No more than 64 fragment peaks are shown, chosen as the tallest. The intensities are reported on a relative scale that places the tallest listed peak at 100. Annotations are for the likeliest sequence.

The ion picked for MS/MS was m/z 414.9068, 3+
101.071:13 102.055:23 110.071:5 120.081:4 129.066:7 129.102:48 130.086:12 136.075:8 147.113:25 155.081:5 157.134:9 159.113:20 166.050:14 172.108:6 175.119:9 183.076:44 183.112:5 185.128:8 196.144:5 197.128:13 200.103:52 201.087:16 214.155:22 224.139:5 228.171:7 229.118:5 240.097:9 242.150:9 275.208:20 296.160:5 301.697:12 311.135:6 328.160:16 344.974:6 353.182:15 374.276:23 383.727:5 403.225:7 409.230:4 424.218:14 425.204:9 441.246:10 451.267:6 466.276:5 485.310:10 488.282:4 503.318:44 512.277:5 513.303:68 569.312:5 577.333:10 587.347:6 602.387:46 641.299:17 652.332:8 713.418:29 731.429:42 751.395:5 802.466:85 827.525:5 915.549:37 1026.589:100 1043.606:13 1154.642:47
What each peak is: 101.071 -> immonium Q, 102.055 -> immonium E, 129.102 -> y1-H2O, 130.086 -> y1-NH3, 147.113 -> y1, 157.134 -> internal LA-CO, 172.108 -> a2, 183.076 -> b2-NH3, 185.128 -> internal LA, 200.103 -> b2, 201.087 -> internal AE, 214.155 -> internal QL-CO, 228.171 -> internal VK, 229.118 -> internal EV, 242.150 -> internal QL, 275.208 -> y2, 301.697 -> y5²⁺, 311.135 -> b3-NH3, 328.160 -> b3, 374.276 -> y3, 409.230 -> p-NH3³⁺, 424.218 -> b4-NH3, 441.246 -> b4, 485.310 -> y4-H2O, 503.318 -> y4, 513.303 -> y9-H2O²⁺, 577.333 -> y10-H2O²⁺, 602.387 -> y5, 713.418 -> y6-H2O, 731.429 -> y6, 802.466 -> y7, 915.549 -> y8, 1026.589 -> y9-NH3, 1043.606 -> y9, 1154.642 -> y10-NH3
Sequence: AQQLAEVEVKK, almost certain, 99%
Modifications: none | Mass error: +0.5 ppm | Bonds covered: 9 of 10 | Measured neutral mass: 1241.699 Da | Order not fixed by the main ion series: A1-Q2

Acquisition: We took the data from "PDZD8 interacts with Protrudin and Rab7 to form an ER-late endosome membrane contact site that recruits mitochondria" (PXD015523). Origin (species): Homo sapiens. Recorded for this sample: strain: HCT116; material: cells; treatment: DSP crosslinking; extract: immunoprecipitation, on-bead tryptic digest. Cleavage enzyme: trypsin. MS/MS acquired on Q Exactive Plus. Multiply charged fragments may be listed at their singly charged m/z, since the data were charge-deconvoluted.